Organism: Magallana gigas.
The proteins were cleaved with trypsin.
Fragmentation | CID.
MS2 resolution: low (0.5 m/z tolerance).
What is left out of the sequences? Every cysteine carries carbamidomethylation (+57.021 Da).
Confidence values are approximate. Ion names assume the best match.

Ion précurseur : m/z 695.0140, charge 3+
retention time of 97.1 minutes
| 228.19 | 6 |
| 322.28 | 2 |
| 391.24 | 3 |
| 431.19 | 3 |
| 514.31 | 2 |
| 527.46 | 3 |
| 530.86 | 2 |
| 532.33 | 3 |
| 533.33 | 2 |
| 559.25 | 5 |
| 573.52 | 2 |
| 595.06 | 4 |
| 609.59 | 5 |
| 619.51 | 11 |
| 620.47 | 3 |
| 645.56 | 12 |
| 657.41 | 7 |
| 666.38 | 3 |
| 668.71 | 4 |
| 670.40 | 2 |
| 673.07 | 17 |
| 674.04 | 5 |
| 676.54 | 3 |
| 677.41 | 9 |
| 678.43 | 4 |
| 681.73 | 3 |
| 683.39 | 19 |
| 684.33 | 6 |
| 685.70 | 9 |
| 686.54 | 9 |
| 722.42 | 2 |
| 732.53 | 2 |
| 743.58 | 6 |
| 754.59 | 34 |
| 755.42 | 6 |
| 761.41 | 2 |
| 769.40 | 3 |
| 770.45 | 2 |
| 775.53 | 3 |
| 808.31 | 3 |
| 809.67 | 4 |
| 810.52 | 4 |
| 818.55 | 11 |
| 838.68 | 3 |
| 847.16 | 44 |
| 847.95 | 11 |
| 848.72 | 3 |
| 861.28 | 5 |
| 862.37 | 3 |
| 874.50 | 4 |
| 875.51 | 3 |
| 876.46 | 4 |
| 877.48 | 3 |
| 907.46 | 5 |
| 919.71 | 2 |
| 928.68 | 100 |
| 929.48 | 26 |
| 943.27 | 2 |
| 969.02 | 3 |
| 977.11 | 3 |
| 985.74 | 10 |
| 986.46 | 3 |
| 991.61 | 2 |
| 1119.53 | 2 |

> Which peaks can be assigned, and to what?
{"761.41": "y7", "876.46": "y8 +D", "530.86": "y10²⁺ +AL", "673.07": "y13²⁺ +GVQ", "754.59": "y14²⁺ +Y", "818.55": "y15²⁺ +Q", "847.16": "y16²⁺ +G", "928.68": "y17²⁺ +Y", "619.51": "y17³⁺", "985.74": "y18²⁺ +N", "228.19": "b2 +LN", "391.24": "b3 +Y", "969.02": "b18²⁺", "431.19": "b4-NH3"}

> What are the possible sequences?
LNYGQYGVQALDGGYLSHK, confident, 99%

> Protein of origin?
Large ribosomal subunit protein uL16m (A0A8W8KHY6), residues 96 to 114; it is shared, with other genes numbering 3.